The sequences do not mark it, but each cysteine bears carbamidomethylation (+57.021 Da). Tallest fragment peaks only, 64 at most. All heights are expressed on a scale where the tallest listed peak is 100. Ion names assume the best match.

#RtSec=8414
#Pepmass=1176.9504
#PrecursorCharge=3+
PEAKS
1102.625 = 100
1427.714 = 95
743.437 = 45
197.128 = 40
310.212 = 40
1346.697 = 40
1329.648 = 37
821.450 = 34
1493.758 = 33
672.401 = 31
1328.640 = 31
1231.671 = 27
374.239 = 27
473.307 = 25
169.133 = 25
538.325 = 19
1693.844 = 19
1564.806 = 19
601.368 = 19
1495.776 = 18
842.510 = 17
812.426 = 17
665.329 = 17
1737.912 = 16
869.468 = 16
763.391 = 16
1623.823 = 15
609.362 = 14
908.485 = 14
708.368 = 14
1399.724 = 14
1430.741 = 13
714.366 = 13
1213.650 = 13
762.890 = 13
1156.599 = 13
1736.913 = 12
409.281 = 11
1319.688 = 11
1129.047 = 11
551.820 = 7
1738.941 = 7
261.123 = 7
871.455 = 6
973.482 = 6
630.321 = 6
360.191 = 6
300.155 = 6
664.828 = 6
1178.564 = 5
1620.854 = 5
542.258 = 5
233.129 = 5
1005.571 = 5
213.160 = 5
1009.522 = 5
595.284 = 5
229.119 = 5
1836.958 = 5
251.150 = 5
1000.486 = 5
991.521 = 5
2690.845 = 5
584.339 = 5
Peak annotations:
| m/z | ion |
|---|---|
| 374.239 | y3 |
| 473.307 | y4 |
| 601.368 | y5 |
| 672.401 | y6 |
| 743.437 | y7 |
| 842.510 | y8 |
| 1005.571 | y9 |
| 1102.625 | y10 |
| 551.820 | y10++ |
| 1231.671 | y11 |
| 1346.697 | y12 |
| 1493.758 | y13 |
| 1564.806 | y14 |
| 1693.844 | y15 |
| 251.150 | b2 |
| 595.284 | b6 |
| 708.368 | b7 |
| 821.450 | b8 |
| 908.485 | b9 |
| 1009.522 | b10 |
| 1156.599 | b11 |
| 1328.640 | b13 |
| 664.828 | b13++ |
| 1427.714 | b14 |
| 714.366 | b14++ |
| 762.890 | b15++ |
| 1623.823 | b16 |
| 812.426 | b16++ |
| 1736.913 | b17 |
| 584.339 | y5-NH3 |
| 1213.650 | y11-H2O |
| 665.329 | y12-NH3++ |
| 991.521 | b10-H2O |
| 1399.724 | a14 |
| 169.133 | internal-VP-CO |
| 197.128 | internal-VP |
| 213.160 | internal-VI |
| 229.119 | internal-VE |
| 233.129 | internal-PY-CO |
| 261.123 | internal-PY |
| 300.155 | internal-VEA |
| 310.212 | internal-PVI |
| 360.191 | internal-PYV |
| 409.281 | internal-VPVI |
| 538.325 | internal-PVIVE |
| 609.362 | internal-PVIVEA |
| 630.321 | internal-PYVAAQ |
| 763.391 | b15++ iso1 |
| 1329.648 | b13 iso1 |
| 1737.912 | b17 iso1 |
Candidates, best first:
1) IHEGGTLLSTFGDVPVIVEAFDEPYVAAQVNLK (prob. 0.99)
Mods: none; Calculated mass: 3527.8188 Da; Error: +3.0 ppm; Share of listed intensity explained: 89%; Bond coverage: 25 of 32; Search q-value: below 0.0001; Residues the ladder does not order: I1-H2, E3-T6, G12-D13, N31-K33

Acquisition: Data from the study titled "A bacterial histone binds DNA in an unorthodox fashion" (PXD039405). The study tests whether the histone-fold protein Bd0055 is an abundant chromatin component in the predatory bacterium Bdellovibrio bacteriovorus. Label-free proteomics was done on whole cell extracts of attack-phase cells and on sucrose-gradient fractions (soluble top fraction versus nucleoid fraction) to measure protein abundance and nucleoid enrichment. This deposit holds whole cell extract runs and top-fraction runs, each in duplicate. Sample conditions: organism: Bdellovibrio bacteriovorus; material: cells; extract: whole cell extract; method: Q Exactive, HCD, 120 min gradient. Proteins were proteolysed with trypsin. Fragmentation = HCD.